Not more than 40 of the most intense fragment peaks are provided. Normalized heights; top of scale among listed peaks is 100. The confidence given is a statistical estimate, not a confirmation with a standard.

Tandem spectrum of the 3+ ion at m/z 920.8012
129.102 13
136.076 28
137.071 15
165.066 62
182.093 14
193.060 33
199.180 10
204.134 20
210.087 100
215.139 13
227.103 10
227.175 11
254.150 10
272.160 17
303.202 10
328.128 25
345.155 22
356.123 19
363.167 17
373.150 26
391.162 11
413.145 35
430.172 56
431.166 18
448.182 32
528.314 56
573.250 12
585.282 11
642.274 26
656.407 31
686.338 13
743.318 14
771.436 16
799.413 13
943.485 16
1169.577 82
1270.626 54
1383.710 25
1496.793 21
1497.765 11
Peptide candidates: {"(+42.01)-QGYGLTETTSAILITPEGDDKPGAVGK": "outside chance"}
What each peak is: 204.134 [y2]; 303.202 [y3]; 528.314 [y6]; 656.407 [y7]; 771.436 [y8]; 943.485 [y10]; 1169.577 [y12]; 1270.626 [y13]; 1383.710 [y14]; 1496.793 [y15]; 391.162 [b3]; 448.182 [b4]; 129.102 [y1-H2O]; 210.087 [b2-H2O]; 373.150 [b3-H2O]; 430.172 [b4-H2O]; 363.167 [a3]; 199.180 [int. IL-CO]; 215.139 [int. LT]; 227.103 [int. PE]; 227.175 [int. IL]; 254.150 [int. GLT-H2O]; 272.160 [int. GLT]; 642.274 [int. PEGDDK]; 136.076 [imm Y]

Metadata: The protease here was trypsin. Mass spectrometer Q Exactive, fragmentation HCD.